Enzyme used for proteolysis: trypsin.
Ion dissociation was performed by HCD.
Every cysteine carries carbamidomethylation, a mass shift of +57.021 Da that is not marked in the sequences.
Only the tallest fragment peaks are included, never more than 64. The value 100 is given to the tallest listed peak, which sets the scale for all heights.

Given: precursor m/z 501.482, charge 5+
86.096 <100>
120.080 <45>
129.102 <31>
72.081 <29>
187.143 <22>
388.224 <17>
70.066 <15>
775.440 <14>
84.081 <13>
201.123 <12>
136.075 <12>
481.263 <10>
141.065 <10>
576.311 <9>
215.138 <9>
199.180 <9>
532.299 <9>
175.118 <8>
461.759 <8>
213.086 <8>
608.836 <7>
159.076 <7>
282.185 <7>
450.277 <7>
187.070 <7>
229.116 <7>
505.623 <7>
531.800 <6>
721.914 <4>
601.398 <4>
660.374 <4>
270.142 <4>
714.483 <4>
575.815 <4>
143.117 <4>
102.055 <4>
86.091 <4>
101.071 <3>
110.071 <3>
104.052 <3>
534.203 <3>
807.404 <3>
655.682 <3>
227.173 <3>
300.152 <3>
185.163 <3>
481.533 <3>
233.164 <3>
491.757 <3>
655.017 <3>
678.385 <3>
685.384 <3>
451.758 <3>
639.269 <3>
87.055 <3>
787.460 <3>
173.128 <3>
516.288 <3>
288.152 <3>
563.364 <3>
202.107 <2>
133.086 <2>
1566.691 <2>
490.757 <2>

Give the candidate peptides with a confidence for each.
{"ADILKHVIGDYKDIFPDLFKR": "99%"}

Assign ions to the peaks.
immonium P (70.066); immonium V (72.081); immonium K-NH3 (84.081); immonium L/I (86.096); immonium H (110.071); immonium F (120.080); immonium Y (136.075); a2 (159.076); y1 (175.118); b2 (187.070); internal IL-CO (199.180); internal DI-CO (201.123); internal PD (213.086); internal IL (227.173); internal DI (229.116); y4^2 (282.185); b3 (300.152); y6^2 (388.224); y3 (450.277); y7^2 (461.759); y11^3 (481.263); b10^2 (531.800); y4 (563.364); y9^2 (575.815); y14^3 (576.311); y16^3 (655.017); b6-H2O (660.374); b6 (678.385); y6 (775.440); y13^2 (807.404)

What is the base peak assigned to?
The ion at m/z 86.096 is immonium L/I, corresponding to the immonium ion of leucine or isoleucine.

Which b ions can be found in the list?
b2, b3, b6 and b10.

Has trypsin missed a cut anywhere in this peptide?
Cleavage did not occur after K5, K12 and K20; the total is 3.

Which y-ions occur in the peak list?
y1, y3, y4, y6, y7, y9, y11, y13, y14 and y16.